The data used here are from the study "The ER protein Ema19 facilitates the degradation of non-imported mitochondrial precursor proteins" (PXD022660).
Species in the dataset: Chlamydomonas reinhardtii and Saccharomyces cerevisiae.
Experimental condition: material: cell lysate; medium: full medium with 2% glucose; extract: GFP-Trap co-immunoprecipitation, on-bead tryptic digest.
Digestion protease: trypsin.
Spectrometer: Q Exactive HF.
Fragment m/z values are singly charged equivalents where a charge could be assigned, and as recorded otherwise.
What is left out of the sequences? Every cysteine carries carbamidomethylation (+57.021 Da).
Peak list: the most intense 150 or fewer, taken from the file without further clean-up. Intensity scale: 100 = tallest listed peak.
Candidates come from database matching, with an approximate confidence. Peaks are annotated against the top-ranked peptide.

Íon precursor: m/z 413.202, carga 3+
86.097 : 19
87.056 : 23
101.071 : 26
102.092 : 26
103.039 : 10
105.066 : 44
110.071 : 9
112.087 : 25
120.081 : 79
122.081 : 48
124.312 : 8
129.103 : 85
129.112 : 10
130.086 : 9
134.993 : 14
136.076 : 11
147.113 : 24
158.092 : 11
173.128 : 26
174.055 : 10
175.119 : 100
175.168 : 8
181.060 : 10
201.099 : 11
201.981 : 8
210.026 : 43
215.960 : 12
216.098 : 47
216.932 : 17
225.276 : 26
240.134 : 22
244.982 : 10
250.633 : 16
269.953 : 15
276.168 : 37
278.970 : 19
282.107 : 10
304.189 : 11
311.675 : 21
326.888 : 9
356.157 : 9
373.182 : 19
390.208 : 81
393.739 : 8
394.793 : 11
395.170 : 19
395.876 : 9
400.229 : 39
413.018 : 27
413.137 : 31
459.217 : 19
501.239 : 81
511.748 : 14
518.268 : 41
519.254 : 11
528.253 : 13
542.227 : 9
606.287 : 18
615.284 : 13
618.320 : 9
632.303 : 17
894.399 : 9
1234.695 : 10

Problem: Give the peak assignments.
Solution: 175.12 -> y1 +R, 276.17 -> y2 +T, 390.21 -> y3 +N, 518.27 -> y4 +Q, 632.30 -> y5 +N, 894.40 -> y7 +DF, 511.75 -> y8^2 +K, 216.10 -> b2 +SQ, 459.22 -> b4 +KD, 606.29 -> b5 +F, 158.09 -> y1-NH3, 373.18 -> y3-NH3, 501.24 -> y4-NH3, 250.63 -> y4-H2O^2, 615.28 -> y5-NH3, 519.25 -> int. QKDF, 87.06 -> immonium N, 101.07 -> immonium Q, 112.09 -> immonium R-NH3, 120.08 -> immonium F, 129.11 -> immonium R

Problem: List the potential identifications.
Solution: SQKDFNQNTR, secure, 99%